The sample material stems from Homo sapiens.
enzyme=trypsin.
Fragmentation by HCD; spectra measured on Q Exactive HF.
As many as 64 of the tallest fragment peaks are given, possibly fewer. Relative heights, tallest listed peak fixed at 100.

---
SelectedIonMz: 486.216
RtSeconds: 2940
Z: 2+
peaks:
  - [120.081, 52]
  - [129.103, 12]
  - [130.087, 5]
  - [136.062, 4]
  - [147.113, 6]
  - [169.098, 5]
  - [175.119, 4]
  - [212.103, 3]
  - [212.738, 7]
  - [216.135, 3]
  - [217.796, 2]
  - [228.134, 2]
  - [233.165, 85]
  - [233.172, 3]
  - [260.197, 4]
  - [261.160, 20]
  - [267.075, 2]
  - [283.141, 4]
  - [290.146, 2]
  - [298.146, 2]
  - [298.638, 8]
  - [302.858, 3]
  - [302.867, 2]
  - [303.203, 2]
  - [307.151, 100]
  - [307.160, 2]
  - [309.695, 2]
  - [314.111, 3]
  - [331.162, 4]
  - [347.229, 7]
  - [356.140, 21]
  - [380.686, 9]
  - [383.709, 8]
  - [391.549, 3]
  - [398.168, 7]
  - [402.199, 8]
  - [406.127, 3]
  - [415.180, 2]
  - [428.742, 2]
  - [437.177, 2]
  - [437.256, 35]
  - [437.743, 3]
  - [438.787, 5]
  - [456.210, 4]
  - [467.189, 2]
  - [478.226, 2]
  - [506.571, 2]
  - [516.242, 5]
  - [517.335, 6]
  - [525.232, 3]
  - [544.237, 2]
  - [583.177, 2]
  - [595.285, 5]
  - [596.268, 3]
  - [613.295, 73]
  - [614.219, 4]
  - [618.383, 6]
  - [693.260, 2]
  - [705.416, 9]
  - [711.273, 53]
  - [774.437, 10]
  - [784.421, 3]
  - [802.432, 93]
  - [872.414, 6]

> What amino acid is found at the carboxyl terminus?
That is lysine (K).

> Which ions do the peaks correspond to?
y1 +K at 147.113, y2 +S[+79.9663] at 314.111, y5 +NAD at 614.219, y6 +P at 711.273, y6(2+) at 356.140, b2 +LF at 261.160, y1-H2O at 129.103, y1-NH3 at 130.087, y2-H3PO4 at 216.135, y3-H3PO4 at 331.162, y4-H3PO4 at 402.199, y5-H3PO4 at 516.242, y6-H3PO4 at 613.295, y6-H2O at 693.260, y6-H3PO4(2+) at 307.151, y7-H3PO4(2+) at 380.686, a2 at 233.165, PN internal at 212.103, PNA internal at 283.141, PNAD internal at 398.168, imm F at 120.081

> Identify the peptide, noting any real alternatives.
LFPNADS[+79.9663]K (confidence 99%)

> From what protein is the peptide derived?
Mitogen-activated protein kinase 1 (MAPK1, P28482), residues 278 to 285.

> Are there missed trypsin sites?
It has none.

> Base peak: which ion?
The peak at m/z 307.151 is y6-H3PO4(2+): the last 6 residues (PNADSK), charge 2+ after loss of phosphoric acid.

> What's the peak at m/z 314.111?
The peak at m/z 314.111 is assigned to y2, which represents the last 2 residues (SK), charge 1+.